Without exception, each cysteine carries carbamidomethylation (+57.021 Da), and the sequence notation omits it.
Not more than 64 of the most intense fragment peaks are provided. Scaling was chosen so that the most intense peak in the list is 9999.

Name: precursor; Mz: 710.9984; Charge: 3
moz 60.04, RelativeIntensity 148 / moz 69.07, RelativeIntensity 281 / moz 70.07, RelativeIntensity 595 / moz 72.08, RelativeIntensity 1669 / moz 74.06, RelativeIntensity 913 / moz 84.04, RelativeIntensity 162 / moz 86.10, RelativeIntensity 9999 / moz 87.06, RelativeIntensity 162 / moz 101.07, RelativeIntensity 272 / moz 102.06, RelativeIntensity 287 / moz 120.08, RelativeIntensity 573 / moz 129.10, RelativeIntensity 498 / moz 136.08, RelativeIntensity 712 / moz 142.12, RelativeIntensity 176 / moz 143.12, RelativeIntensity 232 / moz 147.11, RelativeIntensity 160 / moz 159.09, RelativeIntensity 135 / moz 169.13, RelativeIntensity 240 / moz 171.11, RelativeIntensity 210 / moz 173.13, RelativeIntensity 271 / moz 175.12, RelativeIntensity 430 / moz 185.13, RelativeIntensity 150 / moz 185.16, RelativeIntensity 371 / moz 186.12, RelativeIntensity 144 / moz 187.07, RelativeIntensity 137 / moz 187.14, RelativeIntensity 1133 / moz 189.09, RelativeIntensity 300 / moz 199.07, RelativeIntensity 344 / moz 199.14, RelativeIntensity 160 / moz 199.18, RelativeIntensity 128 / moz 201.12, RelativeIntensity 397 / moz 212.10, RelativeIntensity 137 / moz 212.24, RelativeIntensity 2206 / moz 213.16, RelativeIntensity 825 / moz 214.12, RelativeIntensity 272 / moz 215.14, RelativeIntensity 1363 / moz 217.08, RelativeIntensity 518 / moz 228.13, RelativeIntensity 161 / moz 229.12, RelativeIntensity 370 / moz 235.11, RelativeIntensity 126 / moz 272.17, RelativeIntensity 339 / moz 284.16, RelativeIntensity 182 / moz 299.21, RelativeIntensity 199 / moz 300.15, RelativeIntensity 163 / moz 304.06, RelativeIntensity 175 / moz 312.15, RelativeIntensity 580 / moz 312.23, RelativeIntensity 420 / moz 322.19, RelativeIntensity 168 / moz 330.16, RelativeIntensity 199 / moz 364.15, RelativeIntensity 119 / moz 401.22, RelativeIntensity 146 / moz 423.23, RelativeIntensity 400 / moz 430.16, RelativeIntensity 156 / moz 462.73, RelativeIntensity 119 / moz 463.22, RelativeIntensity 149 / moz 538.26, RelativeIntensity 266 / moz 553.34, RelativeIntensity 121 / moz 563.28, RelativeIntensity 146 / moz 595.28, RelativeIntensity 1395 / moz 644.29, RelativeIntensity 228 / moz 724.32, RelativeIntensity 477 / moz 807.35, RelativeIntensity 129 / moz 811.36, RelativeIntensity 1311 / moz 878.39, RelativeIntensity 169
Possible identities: {"ITDGGAEYALDTISEGDTFR": "99%"}
Modifications: none
Chemical formula: C91H139N23O36
Calculated monoisotopic mass: 2129.9753 Da
Explained intensity: 69%
Bond coverage: 13 of 19
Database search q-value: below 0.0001
Observed mass: 2129.973 Da
Peak labels: 175.12 y1, 322.19 y2, 423.23 y3, 538.26 y4, 595.28 y5, 724.32 y6, 811.36 y7, 462.73 y8(2+), 215.14 b2, 330.16 b3, 644.29 b7, 807.35 b8, 878.39 b9, 312.15 b3-H2O, 187.14 a2, 173.13 internal IS-CO, 185.13 internal AL, 187.07 internal EG, 189.09 internal TD-CO, 199.07 internal TD-H2O, 201.12 internal IS, 217.08 internal TD, 229.12 internal LD, 235.11 internal YA, 300.15 internal ALD, 364.15 internal AEY, 463.22 internal YALD, 60.04 immonium S, 74.06 immonium T, 84.04 immonium E-H2O, 86.10 immonium L/I, 102.06 immonium E, 120.08 immonium F, 136.08 immonium Y

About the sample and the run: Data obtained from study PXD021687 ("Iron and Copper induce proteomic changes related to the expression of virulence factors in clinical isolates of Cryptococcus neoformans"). Source organism: Cryptococcus neoformans VNI. The sample: strain: clinical isolate 2807 (VNI); material: cytoplasmic protein extract of yeast cells; medium: minimal medium. Digestion protease: trypsin. The mass spectrometer was Q Exactive HF.